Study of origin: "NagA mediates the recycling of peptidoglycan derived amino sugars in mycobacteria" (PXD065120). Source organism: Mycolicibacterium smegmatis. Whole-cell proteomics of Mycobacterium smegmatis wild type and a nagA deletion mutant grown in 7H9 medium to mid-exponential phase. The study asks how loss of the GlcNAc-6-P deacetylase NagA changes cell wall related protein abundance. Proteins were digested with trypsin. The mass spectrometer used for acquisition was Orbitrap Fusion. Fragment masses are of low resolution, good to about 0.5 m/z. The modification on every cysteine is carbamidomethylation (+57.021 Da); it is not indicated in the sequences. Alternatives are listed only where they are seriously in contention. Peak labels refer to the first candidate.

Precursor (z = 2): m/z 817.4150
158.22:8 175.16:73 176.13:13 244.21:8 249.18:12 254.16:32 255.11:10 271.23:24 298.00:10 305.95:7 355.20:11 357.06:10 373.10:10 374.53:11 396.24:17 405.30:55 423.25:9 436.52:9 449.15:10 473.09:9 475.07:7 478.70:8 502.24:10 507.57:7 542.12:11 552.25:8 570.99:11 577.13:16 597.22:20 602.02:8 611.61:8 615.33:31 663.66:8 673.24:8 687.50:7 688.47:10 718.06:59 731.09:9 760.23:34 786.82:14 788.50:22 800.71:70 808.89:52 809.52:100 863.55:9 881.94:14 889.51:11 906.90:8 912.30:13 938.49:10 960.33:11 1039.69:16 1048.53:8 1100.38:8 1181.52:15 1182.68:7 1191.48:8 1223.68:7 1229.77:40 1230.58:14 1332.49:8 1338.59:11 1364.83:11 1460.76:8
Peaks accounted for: 175.16 y1, 405.30 y3, 760.23 y12(2+), 271.23 b2, 1229.77 b10, 615.33 b10(2+), 158.22 y1-17, 502.24 y4-18, 254.16 b2-17, 808.89 prec-18(2+), 1230.58 b10 M+1
Leading candidate: NRHEHELVVDVMR, 99%
Modifications: none; Molecular formula: C68H112N24O21S; Calculated mass: 1632.8155 Da; Mass error: -0.0 ppm; Cleavages seen: 4 of 12; Observed mass: 1632.815 Da; Order taken from the database: H3-D10, V11-M12